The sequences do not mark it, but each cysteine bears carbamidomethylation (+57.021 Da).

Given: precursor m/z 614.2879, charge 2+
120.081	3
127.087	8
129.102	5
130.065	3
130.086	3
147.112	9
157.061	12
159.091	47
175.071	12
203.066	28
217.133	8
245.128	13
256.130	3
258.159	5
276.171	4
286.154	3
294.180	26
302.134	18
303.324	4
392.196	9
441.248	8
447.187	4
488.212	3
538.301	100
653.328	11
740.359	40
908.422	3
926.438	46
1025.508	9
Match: SDVWSDPFFK
Est. probability: 99%
Modifications: none
Molecular formula: C59H78N12O17
Observed mass: 1226.561 Da
Order not fixed by the main ion series: S1-D2
Labelled peaks: 147.112 [y1], 294.180 [y2], 441.248 [y3], 538.301 [y4], 653.328 [y5], 740.359 [y6], 926.438 [y7], 1025.508 [y8], 203.066 [b2], 302.134 [b3], 488.212 [b4], 129.102 [y1-H2O], 130.086 [y1-NH3], 276.171 [y2-H2O], 908.422 [y7-H2O], 175.071 [a2], 217.133 [int(PF-CO)], 245.128 [int(PF)], 258.159 [int(VW-CO)], 286.154 [int(VW)], 392.196 [int(PFF)], 447.187 [int(SDPF)], 120.081 [Imm-F], 159.091 [Imm-W]

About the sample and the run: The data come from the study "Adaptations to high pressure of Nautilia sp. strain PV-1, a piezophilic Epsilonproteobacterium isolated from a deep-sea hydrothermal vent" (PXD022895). The material is from Nautilia sp. PV-1. Recorded for this sample: strain: PV-1; material: cells; genome: NZ_CP026530. The protein sample was treated with trypsin for digestion. Instrument = Q Exactive HF.